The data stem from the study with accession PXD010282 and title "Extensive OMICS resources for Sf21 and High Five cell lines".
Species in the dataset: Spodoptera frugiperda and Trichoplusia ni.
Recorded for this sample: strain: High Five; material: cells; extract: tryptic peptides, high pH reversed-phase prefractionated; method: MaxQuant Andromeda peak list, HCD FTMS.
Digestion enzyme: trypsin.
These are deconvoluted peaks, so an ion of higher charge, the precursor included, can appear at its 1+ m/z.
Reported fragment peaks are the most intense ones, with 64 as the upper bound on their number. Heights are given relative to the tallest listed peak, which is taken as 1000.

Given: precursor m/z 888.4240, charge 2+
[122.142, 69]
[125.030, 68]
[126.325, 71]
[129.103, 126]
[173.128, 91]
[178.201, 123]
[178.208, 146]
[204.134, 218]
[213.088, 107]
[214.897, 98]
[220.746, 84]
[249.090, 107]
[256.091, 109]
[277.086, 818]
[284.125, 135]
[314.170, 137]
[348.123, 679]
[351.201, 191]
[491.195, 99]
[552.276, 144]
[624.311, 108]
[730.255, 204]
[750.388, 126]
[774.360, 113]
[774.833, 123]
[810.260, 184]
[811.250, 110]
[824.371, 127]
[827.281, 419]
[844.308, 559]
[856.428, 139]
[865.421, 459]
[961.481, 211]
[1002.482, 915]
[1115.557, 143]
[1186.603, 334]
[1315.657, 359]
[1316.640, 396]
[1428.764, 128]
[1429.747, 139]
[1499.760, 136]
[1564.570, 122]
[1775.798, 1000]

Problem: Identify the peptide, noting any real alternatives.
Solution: M[Oxidation]EALEALHNQASNFGK
Chance of being right: 0.99

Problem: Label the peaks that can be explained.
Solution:
y2	204.134
y3	351.201
y5	552.276
y8	865.421
y9	1002.482
y10	1115.557
y11	1186.603
y12	1315.657
y14	1499.760
y14++	750.388
b2	277.086
b3	348.123
b7	774.360
y1-H2O	129.103
b2-CH4SO	213.088
b3-CH4SO	284.125
b9-CH4SO	961.481
a2	249.090
precursor-CH4SO++	856.428
int(EAL)	314.170

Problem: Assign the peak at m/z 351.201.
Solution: m/z 351.201 is due to y3, that is, the last 3 residues (FGK), charge 1+.

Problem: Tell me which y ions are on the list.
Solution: y2, y3, y5, y8, y9, y10, y11, y12 and y14.

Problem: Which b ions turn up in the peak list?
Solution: b2, b3 and b7.

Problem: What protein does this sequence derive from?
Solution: Dynactin subunit 2 (LOC118269162, A0A2H1W8L2, Spodoptera frugiperda), residues 302 to 317; it is shared, with other genes numbering 1.